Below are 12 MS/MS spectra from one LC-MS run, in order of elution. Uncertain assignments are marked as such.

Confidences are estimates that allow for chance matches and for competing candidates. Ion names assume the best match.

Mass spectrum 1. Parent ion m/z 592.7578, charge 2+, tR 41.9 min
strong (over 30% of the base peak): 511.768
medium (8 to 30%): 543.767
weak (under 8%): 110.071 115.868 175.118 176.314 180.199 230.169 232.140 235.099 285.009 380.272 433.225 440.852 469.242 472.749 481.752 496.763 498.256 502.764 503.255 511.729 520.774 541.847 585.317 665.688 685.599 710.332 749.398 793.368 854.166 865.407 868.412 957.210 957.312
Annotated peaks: no assignments
Match: unidentified

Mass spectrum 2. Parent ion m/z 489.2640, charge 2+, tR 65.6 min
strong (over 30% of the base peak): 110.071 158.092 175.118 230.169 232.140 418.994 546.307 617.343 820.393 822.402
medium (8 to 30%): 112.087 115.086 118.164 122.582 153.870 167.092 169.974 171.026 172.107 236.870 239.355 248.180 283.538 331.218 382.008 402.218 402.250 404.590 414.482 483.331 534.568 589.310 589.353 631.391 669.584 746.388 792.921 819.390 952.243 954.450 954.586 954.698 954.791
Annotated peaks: 112.09 is Imm-R-NH3 | 158.09 is y1-NH3 | 175.12 is y1 | 230.17 is whole tag | 232.14 is y2 | 331.22 is b1 | 402.25 is b2 | 546.31 is b4 | 589.35 is a5 | 617.34 is b5 | 746.39 is b6
Match: [TMT6plex]-TASGAEGR [85%]
Modified residues: a TMT 6/10/11-plex tag on the N-terminus; Calculated monoisotopic mass: 976.5141 Da

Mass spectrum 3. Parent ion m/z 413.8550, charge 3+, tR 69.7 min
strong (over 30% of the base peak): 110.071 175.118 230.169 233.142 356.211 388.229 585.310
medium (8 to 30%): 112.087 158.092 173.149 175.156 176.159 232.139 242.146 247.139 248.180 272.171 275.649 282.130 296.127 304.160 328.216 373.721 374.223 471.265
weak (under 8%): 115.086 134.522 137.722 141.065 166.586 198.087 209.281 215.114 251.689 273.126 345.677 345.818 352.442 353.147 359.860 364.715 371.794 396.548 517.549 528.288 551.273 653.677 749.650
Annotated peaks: 110.07 is Imm-H | 112.09 is Imm-R-NH3 | 158.09 is y1-NH3 | 175.12 is y1 | 215.11 is y2-NH3 | 230.17 is whole tag | 232.14 is y2 | 247.14 is b3-H3PO4^2 | 275.65 is b4-H3PO4^2 | 296.13 is b3^2 | 304.16 is b5-H3PO4^2 | 353.15 is b5^2 | 356.21 is b2-H3PO4 | 388.23 is y4 | 471.27 is y5-CH4SO | 528.29 is y6-CH4SO | 585.31 is y7-CH4SO
Match: [TMT6plex]-S[Phospho]GHGGM[Oxidation]GVGR [95%]
Modified residues: a TMT 6/10/11-plex tag on the N-terminus, phosphorylation on S1 and oxidation on M6; Calculated monoisotopic mass: 1238.5430 Da; Source protein: Dynein heavy chain (CHLRE_01g021950v5, A0A2K3E6A9); Taxon: Chlamydomonas reinhardtii

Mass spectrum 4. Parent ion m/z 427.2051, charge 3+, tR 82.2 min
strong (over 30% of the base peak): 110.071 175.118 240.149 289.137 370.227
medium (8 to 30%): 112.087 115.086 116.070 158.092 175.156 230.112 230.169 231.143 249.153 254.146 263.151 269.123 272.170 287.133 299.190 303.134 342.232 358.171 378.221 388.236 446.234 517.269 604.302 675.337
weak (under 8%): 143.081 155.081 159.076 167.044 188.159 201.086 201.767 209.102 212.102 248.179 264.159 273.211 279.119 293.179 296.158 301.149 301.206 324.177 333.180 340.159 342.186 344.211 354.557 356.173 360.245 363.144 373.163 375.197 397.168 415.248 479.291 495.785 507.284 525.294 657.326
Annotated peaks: 110.07 is Imm-H | 112.09 is Imm-R-NH3 | 115.09 is int. AA-CO | 143.08 is int. AA | 158.09 is y1-NH3 | 159.08 is int. AS | 175.12 is y1 | 201.09 is int. AE | 209.10 is int. AH | 212.10 is int. ASA-H2O | 230.11 is int. ASA | 230.17 is whole tag | 254.15 is b3-H3PO4^2 | 287.13 is y2-NH3 | 301.15 is int. ASAA | 303.13 is b3^2 | 333.18 is b5-H3PO4^2 | 358.17 is y3-NH3 | 370.23 is b2-H3PO4 | 373.16 is b5-H2O^2 | 375.20 is y3 | 397.17 is b1 | 446.23 is y4 | 507.28 is b3-H3PO4 | 517.27 is y5 | 604.30 is y6 | 657.33 is y7-H2O | 675.34 is y7
Match: [TMT6plex]-S[Phospho]AHASAAAER [99%]
Modified residues: a TMT 6/10/11-plex tag on the N-terminus and phosphorylation on S1; Calculated monoisotopic mass: 1278.5921 Da; Source protein: Uncharacterized protein (CHLRE_01g034500v5, A0A2K3E742); Taxon: Chlamydomonas reinhardtii

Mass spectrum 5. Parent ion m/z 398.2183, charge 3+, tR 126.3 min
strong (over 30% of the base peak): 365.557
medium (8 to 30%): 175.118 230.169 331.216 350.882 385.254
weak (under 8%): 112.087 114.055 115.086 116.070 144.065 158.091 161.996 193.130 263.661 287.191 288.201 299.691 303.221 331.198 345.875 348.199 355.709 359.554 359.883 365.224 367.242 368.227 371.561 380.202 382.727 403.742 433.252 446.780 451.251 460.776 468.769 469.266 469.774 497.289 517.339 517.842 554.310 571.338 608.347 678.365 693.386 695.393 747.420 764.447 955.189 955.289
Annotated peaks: 112.09 is Imm-R-NH3 | 158.09 is y1-NH3 | 175.12 is y1 | 193.13 is y3^2 | 230.17 is whole tag | 288.20 is y2 | 299.69 is y5^2 | 303.22 is a1 | 331.22 is b1 | 355.71 is b5-H3PO4^2 | 365.56 is precursor-H3PO4^3 | 367.24 is y3-H2O | 368.23 is y3-NH3 | 382.73 is y7-H3PO4^2 | 385.25 is y3 | 460.78 is b7-H3PO4^2 | 497.29 is b3-H3PO4 | 554.31 is b4-H3PO4 | 764.45 is y7-H3PO4
Match: [TMT6plex]-TPS[Phospho]GRPLR [95%]
Modified residues: a TMT 6/10/11-plex tag on the N-terminus and phosphorylation on S3; Calculated monoisotopic mass: 1191.6328 Da; Source protein: EF-hand domain-containing protein (CHLRE_01g055428v5, A0A2K3E8C8); Taxon: Chlamydomonas reinhardtii

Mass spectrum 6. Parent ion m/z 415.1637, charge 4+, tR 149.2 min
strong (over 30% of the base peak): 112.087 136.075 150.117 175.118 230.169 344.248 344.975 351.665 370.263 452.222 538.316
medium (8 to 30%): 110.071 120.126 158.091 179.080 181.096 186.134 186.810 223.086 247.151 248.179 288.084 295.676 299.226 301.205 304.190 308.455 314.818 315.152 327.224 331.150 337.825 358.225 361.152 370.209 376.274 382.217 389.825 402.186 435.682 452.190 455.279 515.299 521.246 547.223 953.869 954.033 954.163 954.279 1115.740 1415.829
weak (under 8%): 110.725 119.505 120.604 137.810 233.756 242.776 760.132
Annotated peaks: no assignments
Match: no reliable match

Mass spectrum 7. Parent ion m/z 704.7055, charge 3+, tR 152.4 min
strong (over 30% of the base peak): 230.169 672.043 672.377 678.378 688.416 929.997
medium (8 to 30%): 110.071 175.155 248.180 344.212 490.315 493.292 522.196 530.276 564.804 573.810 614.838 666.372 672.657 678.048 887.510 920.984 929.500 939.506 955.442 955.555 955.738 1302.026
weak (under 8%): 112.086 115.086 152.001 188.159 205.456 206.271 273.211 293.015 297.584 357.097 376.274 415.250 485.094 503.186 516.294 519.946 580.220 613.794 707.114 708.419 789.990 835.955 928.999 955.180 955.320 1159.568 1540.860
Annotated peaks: 230.17 is whole tag | 344.21 is b1 | 376.27 is y1 | 415.25 is b2 | 490.32 is y2 | 530.28 is b3 | 672.04 is precursor-H3PO4^3 | 688.42 is y4 | 708.42 is y10^2 | 835.96 is y13-H3PO4^2 | 887.51 is y7
Match: [TMT6plex]-NADS[Phospho]GK[TMT6plex]NGAAPTNK[TMT6plex] [90%]
Modified residues: a TMT 6/10/11-plex tag on the N-terminus, phosphorylation on S4, a TMT 6/10/11-plex tag on K6 and a TMT 6/10/11-plex tag on K14; Calculated monoisotopic mass: 2111.0981 Da; Source protein: Uncharacterized protein (CHLRE_14g632350v5, A0A2K3CYS9); Taxon: Chlamydomonas reinhardtii

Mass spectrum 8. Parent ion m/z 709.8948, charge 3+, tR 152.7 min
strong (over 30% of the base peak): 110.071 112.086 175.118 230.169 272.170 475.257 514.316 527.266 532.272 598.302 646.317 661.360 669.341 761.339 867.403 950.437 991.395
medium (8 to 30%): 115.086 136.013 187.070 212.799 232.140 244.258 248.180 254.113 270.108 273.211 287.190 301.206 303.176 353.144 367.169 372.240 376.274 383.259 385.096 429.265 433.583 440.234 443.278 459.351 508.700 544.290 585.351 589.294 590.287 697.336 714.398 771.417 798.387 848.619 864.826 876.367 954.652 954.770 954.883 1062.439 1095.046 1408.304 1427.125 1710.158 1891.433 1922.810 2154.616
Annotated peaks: no assignments
Match: no peptide assigned

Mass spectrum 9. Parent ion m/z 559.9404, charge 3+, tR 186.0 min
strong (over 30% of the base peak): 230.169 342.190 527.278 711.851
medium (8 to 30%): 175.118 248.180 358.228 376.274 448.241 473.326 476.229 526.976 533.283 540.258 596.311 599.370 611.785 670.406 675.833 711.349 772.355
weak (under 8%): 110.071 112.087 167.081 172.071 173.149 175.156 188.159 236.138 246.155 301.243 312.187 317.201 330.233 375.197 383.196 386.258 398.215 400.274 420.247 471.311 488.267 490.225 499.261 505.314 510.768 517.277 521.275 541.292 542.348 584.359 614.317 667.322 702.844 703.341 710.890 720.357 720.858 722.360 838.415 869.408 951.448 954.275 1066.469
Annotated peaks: no assignments
Match: none found

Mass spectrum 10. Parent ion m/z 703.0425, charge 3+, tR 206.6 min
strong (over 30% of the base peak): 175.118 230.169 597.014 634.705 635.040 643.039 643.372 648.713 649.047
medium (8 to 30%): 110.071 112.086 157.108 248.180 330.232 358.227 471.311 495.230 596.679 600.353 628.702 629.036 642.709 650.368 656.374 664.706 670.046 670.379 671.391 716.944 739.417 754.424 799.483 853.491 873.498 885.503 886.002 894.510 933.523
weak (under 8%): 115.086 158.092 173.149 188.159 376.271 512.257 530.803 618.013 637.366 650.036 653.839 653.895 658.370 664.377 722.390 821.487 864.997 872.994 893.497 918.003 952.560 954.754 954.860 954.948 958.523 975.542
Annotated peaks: no assignments
Match: unassigned

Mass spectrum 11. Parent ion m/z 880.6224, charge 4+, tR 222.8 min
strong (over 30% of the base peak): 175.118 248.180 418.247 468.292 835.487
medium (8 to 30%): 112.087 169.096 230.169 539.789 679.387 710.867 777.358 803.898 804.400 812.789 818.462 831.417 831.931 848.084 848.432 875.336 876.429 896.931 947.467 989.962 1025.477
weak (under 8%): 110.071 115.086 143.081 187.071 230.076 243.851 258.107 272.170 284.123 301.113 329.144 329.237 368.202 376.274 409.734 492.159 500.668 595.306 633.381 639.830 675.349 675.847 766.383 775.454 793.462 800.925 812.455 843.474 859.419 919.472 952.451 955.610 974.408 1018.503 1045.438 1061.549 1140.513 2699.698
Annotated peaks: no assignments
Match: not identified

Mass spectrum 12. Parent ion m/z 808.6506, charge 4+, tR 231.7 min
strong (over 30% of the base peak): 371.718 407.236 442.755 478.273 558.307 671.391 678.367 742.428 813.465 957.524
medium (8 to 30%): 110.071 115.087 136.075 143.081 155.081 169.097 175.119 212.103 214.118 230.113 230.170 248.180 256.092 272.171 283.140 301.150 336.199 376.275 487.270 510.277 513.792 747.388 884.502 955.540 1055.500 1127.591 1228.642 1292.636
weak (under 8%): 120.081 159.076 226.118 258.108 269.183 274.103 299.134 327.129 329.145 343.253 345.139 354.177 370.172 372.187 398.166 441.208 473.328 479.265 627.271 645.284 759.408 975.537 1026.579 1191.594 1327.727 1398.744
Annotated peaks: no assignments
Match: unassigned

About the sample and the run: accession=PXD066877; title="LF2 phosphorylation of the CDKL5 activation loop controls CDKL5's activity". Taxonomy: Chlamydomonas reinhardtii. Sample conditions: method: TMT 6-plex, Q Exactive Plus. The proteins had been digested by trypsin. Ions fragmented via HCD.